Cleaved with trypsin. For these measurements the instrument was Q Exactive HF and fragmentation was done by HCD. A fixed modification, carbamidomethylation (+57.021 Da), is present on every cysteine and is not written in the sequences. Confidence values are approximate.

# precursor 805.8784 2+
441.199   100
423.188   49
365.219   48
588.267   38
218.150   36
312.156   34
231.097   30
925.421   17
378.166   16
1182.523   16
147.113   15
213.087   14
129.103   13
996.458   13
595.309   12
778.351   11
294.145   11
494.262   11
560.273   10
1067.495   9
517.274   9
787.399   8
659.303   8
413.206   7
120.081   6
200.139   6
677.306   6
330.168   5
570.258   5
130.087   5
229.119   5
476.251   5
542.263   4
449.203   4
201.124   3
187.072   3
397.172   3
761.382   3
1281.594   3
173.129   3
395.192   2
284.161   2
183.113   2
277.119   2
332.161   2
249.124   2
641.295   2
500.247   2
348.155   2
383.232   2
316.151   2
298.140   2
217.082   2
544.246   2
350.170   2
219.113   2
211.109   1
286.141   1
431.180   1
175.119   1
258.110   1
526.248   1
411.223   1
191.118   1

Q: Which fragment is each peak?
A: 120.081: imm. F, 175.119: y1+, 201.124: a2+, 211.109: b2-H2O+, 229.119: b2+, 258.110: internal-DAA, 286.141: internal-VDA, 298.140: internal-DTV-H2O, 312.156: b3-H2O+, 316.151: internal-DTV, 330.168: b3+, 411.223: b4-H2O+, 431.180: internal-DTVD, 500.247: y5-NH3+, 517.274: y5+, 526.248: b5-H2O+, 641.295: y12++, 677.306: y6+, 778.351: y7+, 925.421: y8+, 996.458: y9+, 1067.495: y10+, 1182.523: y11+, 1281.594: y12+

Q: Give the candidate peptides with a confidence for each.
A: LDTVDAAFTCPGTSR
P(correct): 0.99

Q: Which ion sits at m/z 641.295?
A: The ion y12++ accounts for m/z 641.295: the last 12 residues (VDAAFTCPGTSR), charge 2+.

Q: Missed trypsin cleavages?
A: None.

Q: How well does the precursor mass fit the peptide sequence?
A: Calculation gives m/z 805.8776, hence an error of +1.0 ppm.